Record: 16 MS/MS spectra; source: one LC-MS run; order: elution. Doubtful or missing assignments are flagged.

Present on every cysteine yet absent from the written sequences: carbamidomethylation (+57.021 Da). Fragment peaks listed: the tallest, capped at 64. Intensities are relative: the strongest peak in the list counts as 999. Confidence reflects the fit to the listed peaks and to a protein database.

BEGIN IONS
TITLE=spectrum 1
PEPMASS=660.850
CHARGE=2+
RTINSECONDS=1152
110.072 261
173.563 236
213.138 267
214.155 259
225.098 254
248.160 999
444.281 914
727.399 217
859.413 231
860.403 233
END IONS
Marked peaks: y2 at 248.160; y4 at 444.281; y7 at 727.399; b9-H2O at 859.413; b9-NH3 at 860.403; a2 at 214.155; internal HS at 225.098; immonium H at 110.072
What it could be:
1. QIHSGAAPDPVTK (confidence 0.90)
Calculated monoisotopic mass: 1319.6834 Da
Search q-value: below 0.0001
Observed mass: 1319.685 Da

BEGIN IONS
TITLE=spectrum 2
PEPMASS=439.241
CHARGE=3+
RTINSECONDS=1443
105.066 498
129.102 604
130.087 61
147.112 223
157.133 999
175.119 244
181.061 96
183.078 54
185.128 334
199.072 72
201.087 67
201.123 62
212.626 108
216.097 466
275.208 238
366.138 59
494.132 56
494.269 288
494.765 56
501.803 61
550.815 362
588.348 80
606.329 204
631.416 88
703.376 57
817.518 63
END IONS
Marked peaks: y1 at 175.119; y5 at 588.348; y6 at 703.376; y9^2 at 494.269; y10^2 at 550.815; b2 at 216.097; y11-NH3^2 at 606.329; b2-NH3 at 199.072
What it could be:
1. SQLAGRDVSQVR (confidence 0.90)
Calculated monoisotopic mass: 1314.7004 Da
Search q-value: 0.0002
Observed mass: 1314.701 Da

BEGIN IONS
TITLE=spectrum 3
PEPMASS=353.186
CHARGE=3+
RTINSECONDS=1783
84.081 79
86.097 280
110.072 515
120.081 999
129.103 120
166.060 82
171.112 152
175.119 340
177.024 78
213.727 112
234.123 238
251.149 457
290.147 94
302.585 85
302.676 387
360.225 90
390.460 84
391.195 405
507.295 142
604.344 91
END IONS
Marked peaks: y1 at 175.119; y2 at 290.147; y3 at 391.195; b2 at 251.149; immonium L/I at 86.097; immonium H at 110.072; immonium F at 120.081
What it could be:
1. LHPTAFTDR (confidence 0.99)
Calculated monoisotopic mass: 1056.5352 Da
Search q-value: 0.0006
Observed mass: 1056.536 Da

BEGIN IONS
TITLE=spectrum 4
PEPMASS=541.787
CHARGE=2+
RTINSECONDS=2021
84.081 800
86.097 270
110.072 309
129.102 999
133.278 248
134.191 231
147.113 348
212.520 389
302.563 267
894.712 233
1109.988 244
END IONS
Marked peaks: y1 at 147.113; y1-H2O at 129.102; immonium K-NH3 at 84.081; immonium L/I at 86.097
What it could be:
1. KFNMQLSSK (confidence 0.60)
Observed mass: 1081.559 Da

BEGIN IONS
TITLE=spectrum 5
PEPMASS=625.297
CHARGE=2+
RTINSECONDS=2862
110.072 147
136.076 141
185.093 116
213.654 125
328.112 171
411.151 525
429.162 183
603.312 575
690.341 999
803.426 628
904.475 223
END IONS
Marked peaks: y5 at 603.312; y6 at 690.341; y7 at 803.426; y8 at 904.475; b3-H2O at 328.112; b4-H2O at 429.162; internal SP at 185.093
What it could be:
1. [Acetyl]-SDTTLSPETTR (confidence 0.90)
Calculated monoisotopic mass: 1248.5834 Da
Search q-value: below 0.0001
Observed mass: 1248.579 Da

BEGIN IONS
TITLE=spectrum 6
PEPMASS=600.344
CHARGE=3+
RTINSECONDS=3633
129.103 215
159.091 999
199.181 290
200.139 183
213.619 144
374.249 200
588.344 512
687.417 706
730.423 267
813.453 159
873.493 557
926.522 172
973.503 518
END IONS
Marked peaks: y3 at 374.249; y5 at 588.344; y6 at 687.417; y7 at 873.493; b8 at 813.453; b9 at 926.522; a2 at 200.139; immonium W at 159.091
What it could be:
1. NLTKTPSAIWVVDAKR (confidence 0.90)
Calculated monoisotopic mass: 1798.0101 Da
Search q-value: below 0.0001
Observed mass: 1798.010 Da

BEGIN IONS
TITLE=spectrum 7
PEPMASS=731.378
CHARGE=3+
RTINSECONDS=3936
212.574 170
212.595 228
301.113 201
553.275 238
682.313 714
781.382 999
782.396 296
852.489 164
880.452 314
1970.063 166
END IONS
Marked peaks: y5 at 553.275; y6 at 682.313; y7 at 781.382; y8 at 880.452; internal DGQ at 301.113
What it could be:
1. LKNAMVAAVNDGQVVEGGYTR (confidence 0.60)
Observed mass: 2191.112 Da

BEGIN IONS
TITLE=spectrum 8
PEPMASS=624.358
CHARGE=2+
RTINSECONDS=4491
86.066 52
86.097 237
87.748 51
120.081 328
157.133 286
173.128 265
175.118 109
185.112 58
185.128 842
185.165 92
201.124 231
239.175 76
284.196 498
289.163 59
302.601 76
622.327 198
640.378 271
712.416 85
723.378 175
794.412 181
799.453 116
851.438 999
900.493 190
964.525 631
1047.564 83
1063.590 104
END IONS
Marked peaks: y1 at 175.118; y3 at 289.163; y6 at 622.327; y7 at 723.378; y8 at 794.412; y9 at 851.438; y10 at 964.525; y11 at 1063.590; b2 at 185.128; b3 at 284.196; a2 at 157.133; immonium L/I at 86.097
What it could be:
1. ALVLGATGYIGGR (confidence 0.85)
2. ALVLGATGYLGGR (confidence 0.10)
The sequence fits with Ile and with Leu.
Calculated monoisotopic mass: 1246.7034 Da
Observed mass: 1246.701 Da

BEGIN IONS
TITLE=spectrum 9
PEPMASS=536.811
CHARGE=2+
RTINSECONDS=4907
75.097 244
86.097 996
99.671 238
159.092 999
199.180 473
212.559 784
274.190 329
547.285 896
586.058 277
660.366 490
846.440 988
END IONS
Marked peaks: y2 at 274.190; y5 at 547.285; y6 at 660.366; y7 at 846.440; a2 at 199.180; immonium L/I at 86.097; immonium W at 159.092
What it could be:
1. IIWLGSEVR (confidence 0.99)
Calculated monoisotopic mass: 1071.6077 Da
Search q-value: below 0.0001
Observed mass: 1071.607 Da

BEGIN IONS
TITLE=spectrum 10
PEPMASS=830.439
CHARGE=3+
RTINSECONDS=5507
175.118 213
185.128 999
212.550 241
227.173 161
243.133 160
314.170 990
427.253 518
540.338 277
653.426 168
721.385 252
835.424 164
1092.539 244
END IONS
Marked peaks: y1 at 175.118; y7 at 721.385; y8 at 835.424; b2 at 185.128; b3 at 314.170; b4 at 427.253; b5 at 540.338; b6 at 653.426; internal LL at 227.173; internal LE at 243.133
What it could be:
1. ALELLLILHEDHEQNASTSTVR (confidence 0.90)
Calculated monoisotopic mass: 2488.2922 Da
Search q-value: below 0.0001
Observed mass: 2488.295 Da

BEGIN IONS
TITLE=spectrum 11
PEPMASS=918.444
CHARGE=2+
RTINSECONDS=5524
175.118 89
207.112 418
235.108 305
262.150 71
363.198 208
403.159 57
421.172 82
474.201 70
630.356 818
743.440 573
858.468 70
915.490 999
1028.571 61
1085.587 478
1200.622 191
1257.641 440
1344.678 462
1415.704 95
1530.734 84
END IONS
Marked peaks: y1 at 175.118; y2 at 262.150; y3 at 363.198; y6 at 630.356; y7 at 743.440; y8 at 858.468; y9 at 915.490; y10 at 1028.571; y11 at 1085.587; y12 at 1200.622; y13 at 1257.641; y14 at 1344.678; y15 at 1415.704; y16 at 1530.734; b2 at 235.108; b4 at 421.172; b4-H2O at 403.159; b5-H2O at 474.201; a2 at 207.112
What it could be:
1. SFADASGDGIGDLPGITSR (confidence 0.99)
Calculated monoisotopic mass: 1834.8697 Da
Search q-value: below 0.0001
Observed mass: 1834.873 Da

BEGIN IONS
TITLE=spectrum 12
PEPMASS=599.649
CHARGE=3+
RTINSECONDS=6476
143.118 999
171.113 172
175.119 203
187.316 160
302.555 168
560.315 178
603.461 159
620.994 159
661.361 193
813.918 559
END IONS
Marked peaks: y1 at 175.119; y6 at 560.315; y7 at 661.361; y15^2 at 813.918; b2 at 171.113; a2 at 143.118
What it could be:
1. GIGESIREFFTGSVAAR (confidence 0.90)
Calculated monoisotopic mass: 1795.9217 Da
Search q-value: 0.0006
Observed mass: 1795.925 Da

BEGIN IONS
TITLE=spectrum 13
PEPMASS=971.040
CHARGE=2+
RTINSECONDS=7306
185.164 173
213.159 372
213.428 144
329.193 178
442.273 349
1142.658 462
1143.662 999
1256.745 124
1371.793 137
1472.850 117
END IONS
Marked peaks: y3 at 329.193; y4 at 442.273; y10 at 1142.658; b2 at 213.159; a2 at 185.164
What it could be:
1. LVADATDLPVILYDIPGR (confidence 0.60)
Observed mass: 1940.065 Da

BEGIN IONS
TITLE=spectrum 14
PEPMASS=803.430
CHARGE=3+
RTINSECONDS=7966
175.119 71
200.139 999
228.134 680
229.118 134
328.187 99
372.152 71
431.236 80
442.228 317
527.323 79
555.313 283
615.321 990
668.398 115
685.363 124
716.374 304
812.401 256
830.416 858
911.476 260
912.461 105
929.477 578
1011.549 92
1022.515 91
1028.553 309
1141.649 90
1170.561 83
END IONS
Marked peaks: y1 at 175.119; y5 at 431.236; y7 at 615.321; y8 at 716.374; y9 at 830.416; y10 at 929.477; y11 at 1028.553; y12 at 1141.649; y14^2 at 685.363; b2 at 228.134; b4 at 442.228; b5 at 555.313; b6 at 668.398; b8 at 911.476; y9-H2O at 812.401; y10-NH3 at 912.461; b10-NH3 at 1022.515; a2 at 200.139; a5 at 527.323; internal DL at 229.118; internal IVD at 328.187; internal NEGA at 372.152
What it could be:
1. NIVDLINEGAIDIVVNTPSGGAAR (confidence 0.99)
Calculated monoisotopic mass: 2407.2707 Da
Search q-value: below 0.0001
Observed mass: 2407.268 Da

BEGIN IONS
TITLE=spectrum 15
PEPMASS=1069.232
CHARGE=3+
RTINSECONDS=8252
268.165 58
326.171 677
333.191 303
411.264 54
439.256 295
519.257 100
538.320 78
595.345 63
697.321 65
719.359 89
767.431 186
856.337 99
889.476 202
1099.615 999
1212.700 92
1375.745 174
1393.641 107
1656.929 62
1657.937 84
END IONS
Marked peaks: y2 at 333.191; y4 at 519.257; y8 at 889.476; y10 at 1099.615; y11 at 1212.700; y12 at 1375.745; y15 at 1656.929; b6 at 595.345; internal PLG at 268.165; internal PID at 326.171; internal PIDI at 439.256; internal PIDIV at 538.320; y15 iso1 at 1657.937
What it could be:
1. GVPIDIVTDQTSAHDPLAYLPLGITVADWK (confidence 0.90)
Calculated monoisotopic mass: 3204.6707 Da
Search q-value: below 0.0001
Observed mass: 3204.674 Da

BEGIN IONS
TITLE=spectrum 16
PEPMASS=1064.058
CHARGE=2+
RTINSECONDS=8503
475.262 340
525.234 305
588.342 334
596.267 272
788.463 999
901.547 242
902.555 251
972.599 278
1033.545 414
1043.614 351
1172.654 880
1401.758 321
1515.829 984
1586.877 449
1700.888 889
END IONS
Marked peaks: y5 at 475.262; y6 at 588.342; y8 at 788.463; y9 at 901.547; y10 at 972.599; y11 at 1043.614; y12 at 1172.654; b5-NH3 at 525.234; b6-NH3 at 596.267; y9 iso1 at 902.555
What it could be:
1. QADLNANDIEAAISIIAGTAR (confidence 0.90)
Calculated monoisotopic mass: 2126.0968 Da
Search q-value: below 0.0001
Observed mass: 2126.101 Da

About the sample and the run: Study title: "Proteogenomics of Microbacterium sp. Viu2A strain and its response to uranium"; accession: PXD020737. Source species: Microbacterium sp. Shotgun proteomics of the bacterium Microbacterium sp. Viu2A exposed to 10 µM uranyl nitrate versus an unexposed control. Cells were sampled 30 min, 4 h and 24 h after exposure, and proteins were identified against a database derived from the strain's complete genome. Conditions of this sample: strain: Viu2A. The digest was prepared with trypsin. Measurements were performed with Q Exactive HF as the instrument.